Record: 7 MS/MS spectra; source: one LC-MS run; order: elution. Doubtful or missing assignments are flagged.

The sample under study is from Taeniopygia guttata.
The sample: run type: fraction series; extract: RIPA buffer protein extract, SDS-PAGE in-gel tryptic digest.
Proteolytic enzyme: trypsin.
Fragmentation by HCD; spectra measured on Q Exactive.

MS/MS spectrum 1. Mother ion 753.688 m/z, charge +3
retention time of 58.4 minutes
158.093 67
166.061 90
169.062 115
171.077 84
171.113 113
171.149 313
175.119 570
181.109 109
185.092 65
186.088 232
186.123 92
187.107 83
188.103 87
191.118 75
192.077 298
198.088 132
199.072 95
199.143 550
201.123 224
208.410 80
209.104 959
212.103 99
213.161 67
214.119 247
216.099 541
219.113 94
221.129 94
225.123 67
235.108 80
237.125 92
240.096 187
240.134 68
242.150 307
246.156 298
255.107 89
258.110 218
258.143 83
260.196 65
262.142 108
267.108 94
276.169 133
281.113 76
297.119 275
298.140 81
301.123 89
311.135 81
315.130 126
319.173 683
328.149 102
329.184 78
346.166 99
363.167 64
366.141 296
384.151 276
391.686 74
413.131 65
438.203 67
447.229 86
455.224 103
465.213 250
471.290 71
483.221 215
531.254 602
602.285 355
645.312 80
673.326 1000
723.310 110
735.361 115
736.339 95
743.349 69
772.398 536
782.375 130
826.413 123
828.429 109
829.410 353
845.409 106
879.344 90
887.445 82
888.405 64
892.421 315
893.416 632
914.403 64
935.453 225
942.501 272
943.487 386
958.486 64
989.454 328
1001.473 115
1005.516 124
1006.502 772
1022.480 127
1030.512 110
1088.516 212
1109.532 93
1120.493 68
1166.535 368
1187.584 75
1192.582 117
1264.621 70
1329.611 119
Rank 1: AHHELGHFYGSSYVAAPDGSR via the M+1 peak
Reliability: 99%
Molecular formula: C100H140N30O31; Calculated mass: 2257.0301 Da; Bond coverage: 16 of 20; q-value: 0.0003
Marked peaks: y1-NH3 = 158.093 | y1 = 175.119 | a2 = 181.109 | b2 = 209.104 | internal AAP = 240.134 | internal VAA = 242.150 | y3 = 319.173 | b3-H2O = 328.149 | b3 = 346.166 | b7++ = 391.686 | y5 = 531.254 | y6 = 602.285 | b6 = 645.312 | y7 = 673.326 | y8 = 772.398 | b7 = 782.375 | y17++ = 892.421 | y9 = 935.453 | y10 = 1022.480 | y11 = 1109.532 | y12 = 1166.535 | y13 = 1329.611

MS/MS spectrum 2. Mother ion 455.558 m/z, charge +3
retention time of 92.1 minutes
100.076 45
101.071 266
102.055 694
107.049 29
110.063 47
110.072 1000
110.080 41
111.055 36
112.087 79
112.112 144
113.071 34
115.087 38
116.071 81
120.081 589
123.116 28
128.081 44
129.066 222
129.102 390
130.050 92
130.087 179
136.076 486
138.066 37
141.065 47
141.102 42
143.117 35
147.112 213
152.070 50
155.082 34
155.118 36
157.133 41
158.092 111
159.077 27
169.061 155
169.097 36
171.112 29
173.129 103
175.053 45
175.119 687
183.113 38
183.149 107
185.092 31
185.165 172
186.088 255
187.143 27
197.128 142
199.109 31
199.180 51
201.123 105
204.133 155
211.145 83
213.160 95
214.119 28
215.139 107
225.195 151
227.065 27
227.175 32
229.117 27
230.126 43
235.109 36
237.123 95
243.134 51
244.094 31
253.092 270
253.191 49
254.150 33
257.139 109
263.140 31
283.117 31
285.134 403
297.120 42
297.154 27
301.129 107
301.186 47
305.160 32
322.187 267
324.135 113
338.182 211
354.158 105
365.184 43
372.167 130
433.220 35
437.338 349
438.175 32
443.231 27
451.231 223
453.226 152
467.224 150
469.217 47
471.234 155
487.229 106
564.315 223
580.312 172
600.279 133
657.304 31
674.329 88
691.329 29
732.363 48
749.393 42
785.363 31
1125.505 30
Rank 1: unidentified

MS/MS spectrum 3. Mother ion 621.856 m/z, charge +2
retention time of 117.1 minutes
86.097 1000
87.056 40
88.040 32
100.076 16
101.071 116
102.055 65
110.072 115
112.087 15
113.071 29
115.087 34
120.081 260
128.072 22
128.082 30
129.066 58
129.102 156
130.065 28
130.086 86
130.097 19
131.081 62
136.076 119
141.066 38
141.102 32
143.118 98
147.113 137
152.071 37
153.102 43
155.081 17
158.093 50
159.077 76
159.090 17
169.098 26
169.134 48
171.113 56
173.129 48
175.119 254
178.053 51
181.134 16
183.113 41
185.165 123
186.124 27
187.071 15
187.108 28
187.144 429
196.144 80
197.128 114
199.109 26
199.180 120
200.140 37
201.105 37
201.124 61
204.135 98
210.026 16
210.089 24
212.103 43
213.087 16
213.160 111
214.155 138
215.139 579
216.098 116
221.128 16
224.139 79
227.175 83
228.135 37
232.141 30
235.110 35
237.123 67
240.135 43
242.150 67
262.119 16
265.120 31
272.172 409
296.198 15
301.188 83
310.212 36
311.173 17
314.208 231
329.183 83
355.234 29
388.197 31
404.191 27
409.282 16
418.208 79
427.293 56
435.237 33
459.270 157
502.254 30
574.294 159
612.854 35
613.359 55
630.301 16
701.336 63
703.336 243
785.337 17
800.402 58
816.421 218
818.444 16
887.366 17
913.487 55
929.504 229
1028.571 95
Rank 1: TLVLLEN[+0.9840]GNLR
Reliability: 99%
Molecular formula: C54H95N15O18; Calculated mass: 1241.6980 Da; Bond coverage: 7 of 10; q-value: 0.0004
Marked peaks: L/I immonium = 86.097 | N immonium = 87.056 | E immonium = 102.055 | R-NH3 immonium = 112.087 | y1-NH3 = 158.093 | y1 = 175.119 | internal LV-CO = 185.165 | a2 = 187.144 | b2-H2O = 197.128 | internal LL-CO = 199.180 | internal NL-CO = 200.140 | internal LV = 213.160 | b2 = 215.139 | internal LL = 227.175 | internal NL = 228.135 | b3-H2O = 296.198 | b3 = 314.208 | b4-H2O = 409.282 | b4 = 427.293 | y4 = 459.270 | y5 = 574.294 | p-H2O++ = 612.854 | y6 = 703.336 | y7 = 816.421 | y8 = 929.504 | y9 = 1028.571

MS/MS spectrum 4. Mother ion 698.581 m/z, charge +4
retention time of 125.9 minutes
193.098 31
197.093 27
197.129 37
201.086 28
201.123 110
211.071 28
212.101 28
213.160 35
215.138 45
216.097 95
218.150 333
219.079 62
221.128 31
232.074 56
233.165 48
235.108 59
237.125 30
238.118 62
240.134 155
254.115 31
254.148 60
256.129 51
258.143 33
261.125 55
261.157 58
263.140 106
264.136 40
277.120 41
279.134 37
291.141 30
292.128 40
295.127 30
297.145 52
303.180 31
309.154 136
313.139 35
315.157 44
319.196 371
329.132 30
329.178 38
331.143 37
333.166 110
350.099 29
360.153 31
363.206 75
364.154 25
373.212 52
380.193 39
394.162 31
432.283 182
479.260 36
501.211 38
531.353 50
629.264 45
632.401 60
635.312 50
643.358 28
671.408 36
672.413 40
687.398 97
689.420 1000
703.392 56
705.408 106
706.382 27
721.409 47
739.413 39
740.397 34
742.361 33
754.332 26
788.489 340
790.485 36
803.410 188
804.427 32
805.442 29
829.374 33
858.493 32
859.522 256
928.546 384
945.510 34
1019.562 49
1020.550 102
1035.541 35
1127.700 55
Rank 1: AYHEQLSVAEITHAC[+57.0215]FEPANQM[+15.9949]VK via the M+2 peak
Reliability: 40%
Other contenders: something else, probability 60%
Marked peaks: b2 = 235.108 | b4 = 501.211 | b5 = 629.264 | y5 = 635.312 | y7-CH4SO = 739.413 | b6 = 742.361 | y7 = 803.410 | b7 = 829.374

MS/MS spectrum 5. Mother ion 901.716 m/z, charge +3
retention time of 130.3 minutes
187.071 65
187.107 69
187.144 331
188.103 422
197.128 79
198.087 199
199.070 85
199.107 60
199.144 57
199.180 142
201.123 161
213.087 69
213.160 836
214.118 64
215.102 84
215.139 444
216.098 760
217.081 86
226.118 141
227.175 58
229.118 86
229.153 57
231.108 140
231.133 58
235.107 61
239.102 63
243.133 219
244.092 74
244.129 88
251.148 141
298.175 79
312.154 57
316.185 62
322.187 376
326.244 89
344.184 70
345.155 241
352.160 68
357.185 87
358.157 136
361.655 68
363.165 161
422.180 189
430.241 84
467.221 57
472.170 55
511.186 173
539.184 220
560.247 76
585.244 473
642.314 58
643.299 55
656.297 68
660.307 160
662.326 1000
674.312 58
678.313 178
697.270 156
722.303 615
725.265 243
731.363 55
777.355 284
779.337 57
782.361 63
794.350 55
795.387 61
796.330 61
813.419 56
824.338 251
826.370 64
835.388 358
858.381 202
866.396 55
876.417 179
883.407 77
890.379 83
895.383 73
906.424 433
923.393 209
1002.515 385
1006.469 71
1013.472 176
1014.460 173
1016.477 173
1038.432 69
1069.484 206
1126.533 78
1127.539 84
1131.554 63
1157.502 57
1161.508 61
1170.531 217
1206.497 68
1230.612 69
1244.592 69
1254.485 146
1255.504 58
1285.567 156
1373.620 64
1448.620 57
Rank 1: GNDDHWVVDTDYDTYALHYSC[+57.0215]R via the M+1 peak
Reliability: 99%
Molecular formula: C117H160N32O41S; Calculated mass: 2701.1139 Da; Bond coverage: 14 of 21; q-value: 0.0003
Marked peaks: internal ALH = 322.187 | y5++ = 361.655 | y3 = 422.180 | a5 = 511.186 | b5 = 539.184 | y4 = 585.244 | a6 = 697.270 | y5 = 722.303 | b6 = 725.265 | b7 = 824.338 | y6 = 835.388 | y14++ = 890.379 | p-H2O+++ = 895.383 | y7 = 906.424 | b8 = 923.393 | b9 = 1038.432 | y8 = 1069.484 | y9 = 1170.531 | b11 = 1254.485 | b21-H2O++ = 1255.504 | y10 = 1285.567 | y11 = 1448.620

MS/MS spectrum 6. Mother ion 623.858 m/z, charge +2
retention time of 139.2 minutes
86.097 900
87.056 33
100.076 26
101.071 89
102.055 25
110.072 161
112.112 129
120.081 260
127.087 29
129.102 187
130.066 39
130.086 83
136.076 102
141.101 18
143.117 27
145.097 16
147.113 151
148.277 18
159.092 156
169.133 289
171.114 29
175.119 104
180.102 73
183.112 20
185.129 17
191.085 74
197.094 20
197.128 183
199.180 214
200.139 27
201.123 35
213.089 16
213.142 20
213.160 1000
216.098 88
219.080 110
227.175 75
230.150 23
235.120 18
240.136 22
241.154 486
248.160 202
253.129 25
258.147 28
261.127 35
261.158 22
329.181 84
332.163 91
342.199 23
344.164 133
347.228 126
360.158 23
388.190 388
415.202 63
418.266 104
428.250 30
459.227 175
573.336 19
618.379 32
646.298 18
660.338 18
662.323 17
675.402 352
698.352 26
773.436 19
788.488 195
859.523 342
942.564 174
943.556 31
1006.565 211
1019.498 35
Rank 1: [+26.0157]-TLM[+15.9949]ALGSLAVTK
Reliability: 85%
Other contenders: something else, probability 15%
Calculated mass: 1245.7003 Da; Bond coverage: 9 of 11; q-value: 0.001
Marked peaks: L/I immonium = 86.097 | a1 = 100.076 | y1-H2O = 129.102 | y1-NH3 = 130.086 | internal LG-CO = 143.117 | y1 = 147.113 | internal LG = 171.114 | internal SL-H2O = 183.112 | internal AL = 185.129 | internal M[+15.9949]A-CO = 191.085 | internal SL = 201.123 | a2 = 213.160 | internal M[+15.9949]A = 219.080 | y2-H2O = 230.150 | internal LGS-H2O = 240.136 | b2 = 241.154 | y2 = 248.160 | internal LGS = 258.147 | internal LM[+15.9949] = 261.127 | internal ALGS = 329.181 | internal LM[+15.9949]A = 332.163 | y3 = 347.228 | b3 = 388.190 | y4 = 418.266 | b4 = 459.227 | y6 = 618.379 | y7 = 675.402 | b7-H2O = 698.352 | y8 = 788.488 | y9 = 859.523 | y10-CH4SO = 942.564 | y10 = 1006.565

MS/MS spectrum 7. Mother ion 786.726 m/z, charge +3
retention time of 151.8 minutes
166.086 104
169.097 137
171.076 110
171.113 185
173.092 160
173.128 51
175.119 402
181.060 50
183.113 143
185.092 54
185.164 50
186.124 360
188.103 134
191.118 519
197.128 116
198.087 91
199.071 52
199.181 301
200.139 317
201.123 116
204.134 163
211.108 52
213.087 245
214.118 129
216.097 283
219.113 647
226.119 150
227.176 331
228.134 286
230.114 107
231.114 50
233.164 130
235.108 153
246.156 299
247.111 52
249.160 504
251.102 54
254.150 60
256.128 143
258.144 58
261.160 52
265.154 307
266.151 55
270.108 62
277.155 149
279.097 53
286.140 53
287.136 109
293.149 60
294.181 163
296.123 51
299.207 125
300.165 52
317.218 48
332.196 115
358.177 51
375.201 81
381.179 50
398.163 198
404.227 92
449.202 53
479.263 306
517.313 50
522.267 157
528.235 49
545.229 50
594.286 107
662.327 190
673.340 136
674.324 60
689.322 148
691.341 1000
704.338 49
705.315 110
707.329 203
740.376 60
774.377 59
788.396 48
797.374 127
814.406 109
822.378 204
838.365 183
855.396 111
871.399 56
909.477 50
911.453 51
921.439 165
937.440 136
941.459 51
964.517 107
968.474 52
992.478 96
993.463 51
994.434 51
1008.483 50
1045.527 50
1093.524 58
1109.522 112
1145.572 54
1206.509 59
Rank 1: AFIGKPTPDFTATAVM[+15.9949]PDGQFK via the M+3 peak
Reliability: 95%
Molecular formula: C108H163N25O32S; Calculated mass: 2354.1617 Da; Bond coverage: 12 of 21; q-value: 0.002
Marked peaks: a2 = 191.118 | b2 = 219.113 | internal PDG = 270.108 | y2-NH3 = 277.155 | y2 = 294.181 | internal IGK = 299.207 | b3 = 332.196 | internal PDGQ = 398.163 | y3-H2O = 404.227 | y4 = 479.263 | b5 = 517.313 | y5 = 594.286 | y6-H2O = 673.340 | y6-NH3 = 674.324 | y6 = 691.341 | y7-CH4SO = 774.377 | y7 = 838.365 | y16++ = 871.399 | b9-H2O = 909.477 | y8 = 937.440 | y9 = 1008.483 | y10-CH4SO = 1045.527 | y10 = 1109.522